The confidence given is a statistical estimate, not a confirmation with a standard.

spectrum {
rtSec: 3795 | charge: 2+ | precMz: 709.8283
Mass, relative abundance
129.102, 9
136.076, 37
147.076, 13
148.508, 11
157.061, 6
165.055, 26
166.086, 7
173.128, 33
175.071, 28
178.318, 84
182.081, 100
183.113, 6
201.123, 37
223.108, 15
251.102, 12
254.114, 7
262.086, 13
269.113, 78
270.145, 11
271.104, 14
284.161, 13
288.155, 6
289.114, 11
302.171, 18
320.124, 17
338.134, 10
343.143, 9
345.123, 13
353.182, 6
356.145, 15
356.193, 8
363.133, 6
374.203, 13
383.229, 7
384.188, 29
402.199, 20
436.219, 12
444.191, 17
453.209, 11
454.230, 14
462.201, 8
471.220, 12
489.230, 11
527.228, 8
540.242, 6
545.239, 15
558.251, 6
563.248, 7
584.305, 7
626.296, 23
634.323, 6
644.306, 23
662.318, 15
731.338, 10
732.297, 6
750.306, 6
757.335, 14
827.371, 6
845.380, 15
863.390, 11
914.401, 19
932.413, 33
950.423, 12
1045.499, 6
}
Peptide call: SLTC(+57.02)TVSGGSISSY - high, 99%
Modifications: carbamidomethylation on C4 | Molecular formula: C58H95N15O24S | Calculated mass: 1417.6395 Da | Matched intensity: 61% | Bond coverage: 10 of 13 | Source protein: Immunoglobulin heavy variable 4-59 (IGHV4-59, P01825) | Location: 38-51 | Protein's organism: Homo sapiens | Order not fixed by the main ion series: S1-L2, S7-G9
Peak assignments:
136.076  Y immonium
147.076  internal SS-CO
157.061  internal SS-H2O
173.128  a2
175.071  internal SS
182.081  y1
183.113  b2-H2O
201.123  b2
251.102  y2-H2O
262.086  internal TC(+57.02)
269.113  y2
270.145  internal TVS-H2O
284.161  b3-H2O
288.155  internal TVS
289.114  internal SGGS
302.171  b3
338.134  y3-H2O
345.123  internal TC(+57.02)T-H2O
356.145  y3
363.133  internal TC(+57.02)T
444.191  b4-H2O
462.201  b4
545.239  b5-H2O
563.248  b5
634.323  a6
644.306  b6-H2O
662.318  b6
731.338  b7-H2O
757.335  y8
845.380  b9-H2O
863.390  b9
932.413  b10-H2O
950.423  b10
1045.499  b11-H2O

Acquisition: Species: Homo sapiens. Conditions of this sample: method: Orbitrap Fusion Lumos, chymotrypsin digest, EThcD. Proteins were digested with chymotrypsin. The technique used to fragment the peptides was HCD.